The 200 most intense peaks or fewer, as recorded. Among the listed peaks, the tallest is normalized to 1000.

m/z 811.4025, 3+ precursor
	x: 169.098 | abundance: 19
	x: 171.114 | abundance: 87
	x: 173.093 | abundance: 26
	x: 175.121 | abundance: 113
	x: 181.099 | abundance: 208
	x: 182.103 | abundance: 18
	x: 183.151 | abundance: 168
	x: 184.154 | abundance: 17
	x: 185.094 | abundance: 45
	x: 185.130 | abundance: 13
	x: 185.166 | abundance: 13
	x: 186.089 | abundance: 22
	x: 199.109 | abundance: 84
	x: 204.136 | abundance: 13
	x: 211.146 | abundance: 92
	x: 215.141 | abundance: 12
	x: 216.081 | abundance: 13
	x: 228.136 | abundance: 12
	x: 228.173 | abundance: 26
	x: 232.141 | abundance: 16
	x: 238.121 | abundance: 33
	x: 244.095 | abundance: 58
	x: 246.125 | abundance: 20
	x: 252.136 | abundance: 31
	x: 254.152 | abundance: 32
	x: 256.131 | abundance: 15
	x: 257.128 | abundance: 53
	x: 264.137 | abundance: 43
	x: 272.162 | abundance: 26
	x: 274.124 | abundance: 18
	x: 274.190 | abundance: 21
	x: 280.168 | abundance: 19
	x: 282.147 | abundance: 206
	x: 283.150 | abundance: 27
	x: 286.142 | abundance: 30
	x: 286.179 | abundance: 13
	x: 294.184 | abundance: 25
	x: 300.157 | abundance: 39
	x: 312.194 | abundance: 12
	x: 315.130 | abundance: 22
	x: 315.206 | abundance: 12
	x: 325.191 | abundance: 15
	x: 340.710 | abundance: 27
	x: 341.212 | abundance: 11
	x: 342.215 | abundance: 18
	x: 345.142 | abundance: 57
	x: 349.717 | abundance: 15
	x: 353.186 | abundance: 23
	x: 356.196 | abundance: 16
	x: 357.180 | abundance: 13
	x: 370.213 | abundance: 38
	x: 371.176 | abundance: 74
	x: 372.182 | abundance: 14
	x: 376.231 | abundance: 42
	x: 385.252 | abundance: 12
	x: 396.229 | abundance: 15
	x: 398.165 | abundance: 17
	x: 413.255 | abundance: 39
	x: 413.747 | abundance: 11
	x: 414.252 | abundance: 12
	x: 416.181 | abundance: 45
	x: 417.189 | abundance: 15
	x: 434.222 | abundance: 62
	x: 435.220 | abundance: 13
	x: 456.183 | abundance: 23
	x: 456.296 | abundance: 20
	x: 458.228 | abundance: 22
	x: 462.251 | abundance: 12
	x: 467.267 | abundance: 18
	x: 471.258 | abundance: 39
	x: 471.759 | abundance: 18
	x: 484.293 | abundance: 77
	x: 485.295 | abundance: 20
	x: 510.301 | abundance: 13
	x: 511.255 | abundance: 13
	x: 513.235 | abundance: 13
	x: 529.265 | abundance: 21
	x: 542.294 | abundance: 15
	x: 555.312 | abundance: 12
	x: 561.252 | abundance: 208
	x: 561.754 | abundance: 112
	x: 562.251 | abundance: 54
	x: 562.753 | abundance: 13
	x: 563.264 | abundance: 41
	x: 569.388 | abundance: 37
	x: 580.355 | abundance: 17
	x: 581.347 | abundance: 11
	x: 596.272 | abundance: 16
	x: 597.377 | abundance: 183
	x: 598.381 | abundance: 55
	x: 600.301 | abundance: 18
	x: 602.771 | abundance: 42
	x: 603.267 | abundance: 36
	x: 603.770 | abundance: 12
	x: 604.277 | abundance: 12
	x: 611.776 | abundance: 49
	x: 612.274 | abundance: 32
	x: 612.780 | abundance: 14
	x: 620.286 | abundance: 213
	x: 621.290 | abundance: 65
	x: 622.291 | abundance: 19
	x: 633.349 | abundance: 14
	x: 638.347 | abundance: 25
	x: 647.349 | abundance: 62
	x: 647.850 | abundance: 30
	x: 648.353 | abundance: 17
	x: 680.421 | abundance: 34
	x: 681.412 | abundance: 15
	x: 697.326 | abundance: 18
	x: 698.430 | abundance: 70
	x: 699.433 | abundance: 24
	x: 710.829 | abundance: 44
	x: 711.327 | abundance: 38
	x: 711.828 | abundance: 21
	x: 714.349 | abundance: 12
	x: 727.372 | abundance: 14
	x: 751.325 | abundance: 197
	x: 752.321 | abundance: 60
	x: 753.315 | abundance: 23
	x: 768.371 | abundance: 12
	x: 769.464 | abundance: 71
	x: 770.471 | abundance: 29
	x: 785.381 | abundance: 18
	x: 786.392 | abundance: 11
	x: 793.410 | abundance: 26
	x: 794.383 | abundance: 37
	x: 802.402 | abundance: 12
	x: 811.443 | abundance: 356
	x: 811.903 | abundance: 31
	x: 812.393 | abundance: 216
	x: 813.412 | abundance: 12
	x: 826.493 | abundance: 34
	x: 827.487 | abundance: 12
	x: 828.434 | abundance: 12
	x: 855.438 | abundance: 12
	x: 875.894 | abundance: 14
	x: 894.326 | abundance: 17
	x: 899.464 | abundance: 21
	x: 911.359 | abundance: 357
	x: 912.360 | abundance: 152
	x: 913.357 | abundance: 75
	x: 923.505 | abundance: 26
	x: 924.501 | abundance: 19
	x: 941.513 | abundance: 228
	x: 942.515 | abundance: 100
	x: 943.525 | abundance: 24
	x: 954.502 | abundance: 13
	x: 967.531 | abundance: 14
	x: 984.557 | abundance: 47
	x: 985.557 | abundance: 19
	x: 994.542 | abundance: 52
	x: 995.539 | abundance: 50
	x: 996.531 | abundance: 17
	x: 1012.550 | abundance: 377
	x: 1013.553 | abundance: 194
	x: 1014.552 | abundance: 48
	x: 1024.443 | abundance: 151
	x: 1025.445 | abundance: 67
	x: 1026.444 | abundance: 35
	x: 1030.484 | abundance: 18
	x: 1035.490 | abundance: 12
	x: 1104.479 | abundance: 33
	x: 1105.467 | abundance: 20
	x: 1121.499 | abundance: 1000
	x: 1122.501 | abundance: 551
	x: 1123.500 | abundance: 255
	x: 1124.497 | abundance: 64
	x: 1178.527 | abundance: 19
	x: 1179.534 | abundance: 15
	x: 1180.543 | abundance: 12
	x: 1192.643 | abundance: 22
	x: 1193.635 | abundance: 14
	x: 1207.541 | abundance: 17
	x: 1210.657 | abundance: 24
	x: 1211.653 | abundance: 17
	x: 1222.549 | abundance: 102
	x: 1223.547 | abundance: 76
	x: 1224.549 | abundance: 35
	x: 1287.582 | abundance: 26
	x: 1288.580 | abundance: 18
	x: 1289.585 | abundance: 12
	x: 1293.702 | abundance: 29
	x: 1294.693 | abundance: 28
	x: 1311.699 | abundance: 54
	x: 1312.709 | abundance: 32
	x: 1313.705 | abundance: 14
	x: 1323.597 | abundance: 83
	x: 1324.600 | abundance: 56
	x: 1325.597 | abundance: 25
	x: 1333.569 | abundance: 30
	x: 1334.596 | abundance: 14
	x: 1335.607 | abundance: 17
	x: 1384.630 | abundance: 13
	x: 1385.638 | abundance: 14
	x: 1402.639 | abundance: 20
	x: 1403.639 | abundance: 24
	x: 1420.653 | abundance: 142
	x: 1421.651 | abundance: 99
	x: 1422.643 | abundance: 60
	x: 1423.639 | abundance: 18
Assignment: KVNAAITAGDAPTTPLC(+57.02)MGEC(+57.02)VR
Reliability: near certain
PTMs: carbamidomethylation on C17 and carbamidomethylation on C21
Elemental formula: C100H170N30O34S3
Mass error: +8.2 ppm
Protein match: Gephyrin (BmGphn, A0A2Z6BY24)
Position in protein: 263-285
Protein's organism: Bombyx mori
Measured neutral mass: 2431.186 Da
Stretches of unproven order: K1-V2
Fragment annotation:
169.098  int AP
171.114  int PT-CO
173.093  int TA
175.121  y1
181.099  int PT-H2O
182.103  int PT-H2O iso1
185.130  int AI
186.089  int NA
199.109  int PT
211.146  b2-NH3
215.141  int IT
228.173  b2
244.095  int AGD
257.128  int NAA
274.124  int LC(+57.02)
274.190  y2
282.147  int PTT-H2O
283.150  int PTT-H2O iso1
286.179  int AIT
294.184  int TPL-H2O
300.157  int PTT
312.194  int TPL
315.130  int AGDA
325.191  b3-NH3
340.710  b7-H2O++
341.212  b7-H2O++ iso1
342.215  b3
345.142  int TAGD
349.717  b7++
356.196  int VNAA
370.213  int NAAI
371.176  int PLC(+57.02)
372.182  int PLC(+57.02) iso1
376.231  b8-H2O++
396.229  b4-NH3
413.255  b4
413.747  b9++
434.222  y3
456.183  y7++
456.296  a5
462.251  b10-H2O++
467.267  b5-NH3
471.258  b10++
471.759  b10++ iso1
484.293  b5
485.295  b5 iso1
555.312  b12++
561.252  y9++
561.754  y9++ iso1
562.251  y9++ iso2
562.753  y9++ iso3
563.264  y4
580.355  b6-NH3
597.377  b6
598.381  b6 iso1
602.771  y10-H2O++
603.267  y10-H2O++ iso1
603.770  y10-H2O++ iso2
604.277  y10-H2O++ iso3
611.776  y10++
612.274  y10++ iso1
612.780  y10++ iso2
620.286  y5
621.290  y5 iso1
622.291  y5 iso2
647.349  b14-H2O++
647.850  b14-H2O++ iso1
648.353  b14-H2O++ iso2
680.421  b7-H2O
698.430  b7
699.433  b7 iso1
710.829  y12++
711.327  y12++ iso1
711.828  y12++ iso2
751.325  y6
769.464  b8
770.471  b8 iso1
826.493  b9
894.326  y7-NH3
911.359  y7
912.360  y7 iso1
913.357  y7 iso2
923.505  b10-H2O
924.501  b10-H2O iso1
941.513  b10
942.515  b10 iso1
943.525  b10 iso2
984.557  a11
985.557  a11 iso1
994.542  b11-H2O
995.539  b11-H2O iso1
1012.550  b11
1013.553  b11 iso1
1014.552  b11 iso2
1024.443  y8
1025.445  y8 iso1
1026.444  y8 iso2
1104.479  y9-NH3
1121.499  y9
1122.501  y9 iso1
1123.500  y9 iso2
1124.497  y9 iso3
1192.643  b13-H2O
1210.657  b13
1211.653  b13 iso1
1222.549  y10
1223.547  y10 iso1
1224.549  y10 iso2
1293.702  b14-H2O
1311.699  b14
1312.709  b14 iso1
1313.705  b14 iso2
1323.597  y11
1324.600  y11 iso1
1325.597  y11 iso2
1402.639  y12-H2O
1403.639  y12-H2O iso1
1420.653  y12
1421.651  y12 iso1
1422.643  y12 iso2
1423.639  y12 iso3

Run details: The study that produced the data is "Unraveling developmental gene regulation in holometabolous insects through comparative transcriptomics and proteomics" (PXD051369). The sample was prepared from Bombyx mori. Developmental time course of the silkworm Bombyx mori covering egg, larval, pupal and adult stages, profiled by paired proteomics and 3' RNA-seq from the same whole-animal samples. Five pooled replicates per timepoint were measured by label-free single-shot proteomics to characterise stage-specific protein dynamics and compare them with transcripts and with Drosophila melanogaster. Conditions of this sample: material: whole animal; time: egg, freshly laid (white); stage: egg. The peptides result from digestion with trypsin. Instrument = Orbitrap Exploris 480; fragmentation = HCD.